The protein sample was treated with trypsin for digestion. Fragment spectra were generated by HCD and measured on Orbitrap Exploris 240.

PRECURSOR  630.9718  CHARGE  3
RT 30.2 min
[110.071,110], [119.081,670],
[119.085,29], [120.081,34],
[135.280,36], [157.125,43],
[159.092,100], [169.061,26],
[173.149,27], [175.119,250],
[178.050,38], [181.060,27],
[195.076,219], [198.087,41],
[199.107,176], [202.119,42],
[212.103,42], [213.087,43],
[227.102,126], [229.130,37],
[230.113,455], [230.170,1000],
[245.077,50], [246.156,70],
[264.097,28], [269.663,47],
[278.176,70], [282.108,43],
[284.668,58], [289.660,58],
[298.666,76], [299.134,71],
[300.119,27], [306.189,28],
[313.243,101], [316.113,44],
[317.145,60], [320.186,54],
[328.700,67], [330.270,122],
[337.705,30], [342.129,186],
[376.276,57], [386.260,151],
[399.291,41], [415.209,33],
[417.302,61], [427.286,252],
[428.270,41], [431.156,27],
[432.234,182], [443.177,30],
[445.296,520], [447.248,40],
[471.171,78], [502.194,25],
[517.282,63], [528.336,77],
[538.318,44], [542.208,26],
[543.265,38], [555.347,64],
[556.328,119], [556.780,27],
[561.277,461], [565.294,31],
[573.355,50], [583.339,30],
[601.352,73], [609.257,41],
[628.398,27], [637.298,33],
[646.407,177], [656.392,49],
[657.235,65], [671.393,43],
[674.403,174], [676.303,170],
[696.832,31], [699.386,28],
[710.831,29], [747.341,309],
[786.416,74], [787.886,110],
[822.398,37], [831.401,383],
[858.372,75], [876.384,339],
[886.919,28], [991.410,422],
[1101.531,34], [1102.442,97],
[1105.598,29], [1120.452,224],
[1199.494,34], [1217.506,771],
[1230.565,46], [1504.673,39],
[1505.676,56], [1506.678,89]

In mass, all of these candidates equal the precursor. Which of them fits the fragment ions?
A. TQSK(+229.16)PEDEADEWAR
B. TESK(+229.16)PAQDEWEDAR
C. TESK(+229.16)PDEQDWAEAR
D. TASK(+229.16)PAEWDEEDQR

Select A (TQSK(+229.16)PEDEADEWAR). The b and y ion matches total 17 for A, 3 for B, 3 for C and 2 for D.

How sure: 0.99
Peaks accounted for:
mz,ion
159.092,imm W
175.119,y1
199.107,int(PE-CO)
202.119,a2
212.103,b2-H2O
213.087,b2-NH3
227.102,int(PE)
229.130,y2-NH3
230.113,b2
230.170,cleaved tag
245.077,int(ED)
246.156,y2
299.134,b3-H2O
300.119,b3-NH3
316.113,int(DEA)
317.145,b3
328.700,b4-H2O^2
337.705,b4^2
342.129,int(PED)
415.209,y3-NH3
417.302,int(SK(+229.16)-CO)
427.286,int(SK(+229.16)-H2O)
431.156,int(DEW)
432.234,y3
445.296,int(SK(+229.16))
471.171,int(PEDE)
502.194,int(ADEW)
542.208,int(PEDEA)
543.265,y4-H2O
555.347,int(QSK(+229.16)-H2O)
561.277,y4
573.355,int(QSK(+229.16))
609.257,y10^2
646.407,a4
656.392,b4-H2O
657.235,int(PEDEAD)
671.393,int(SK(+229.16)PE)
674.403,b4
676.303,y5
699.386,int(K(+229.16)PED)
747.341,y6
787.886,y11^2
822.398,y12-H2O^2
831.401,y12^2
858.372,y7-H2O
876.384,y7
886.919,y13-NH3^2
991.410,y8
1102.442,y9-H2O
1120.452,y9
1199.494,y10-H2O
1217.506,y10